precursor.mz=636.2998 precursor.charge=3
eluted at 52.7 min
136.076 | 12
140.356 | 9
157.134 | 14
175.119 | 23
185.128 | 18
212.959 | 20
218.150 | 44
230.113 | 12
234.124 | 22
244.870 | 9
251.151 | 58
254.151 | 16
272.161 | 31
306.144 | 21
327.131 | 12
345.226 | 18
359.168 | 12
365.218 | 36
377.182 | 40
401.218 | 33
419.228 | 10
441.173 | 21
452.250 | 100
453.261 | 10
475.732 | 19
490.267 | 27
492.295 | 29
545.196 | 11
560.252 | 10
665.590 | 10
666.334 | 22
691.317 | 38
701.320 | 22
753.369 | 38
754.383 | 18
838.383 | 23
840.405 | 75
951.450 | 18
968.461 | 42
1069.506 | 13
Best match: LHPNDNFTQSSC[+71.0371]FGLR (secure, 99%)
Elemental formula: C82H123N25O26S; Calculated monoisotopic mass: 1905.8792 Da; Precursor mass error: -0.8 ppm; Bonds covered: 10 of 15; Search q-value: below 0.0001; Protein match: Phenazine biosynthesis-like domain-containing protein (PBLD, Q2HJF4); Protein positions: 53-68; Neutral mass: 1905.878 Da; Stretches of unproven order: L1-H2, P3-N6, G14-L15
Peak annotations: 175.119 y1; 230.113 int(TQ); 251.151 b2; 327.131 int(PND); 345.226 y3; 359.168 int(FTQ-18); 377.182 int(FTQ); 441.173 int(PNDN); 475.732 y8-18^2+; 492.295 y4; 560.252 b5-17; 666.334 y5; 691.317 b6; 753.369 y6; 838.383 b7; 840.405 y7; 951.450 y8-17; 968.461 y8; 1069.506 y9

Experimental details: The sample material stems from Bos taurus. Sample conditions: strain: German Holstein; material: kidney cortex and medulla; medium: total mixed ration, 15% crude protein. Digestion of the proteins employed trypsin. The measurements were made on Q Exactive HF.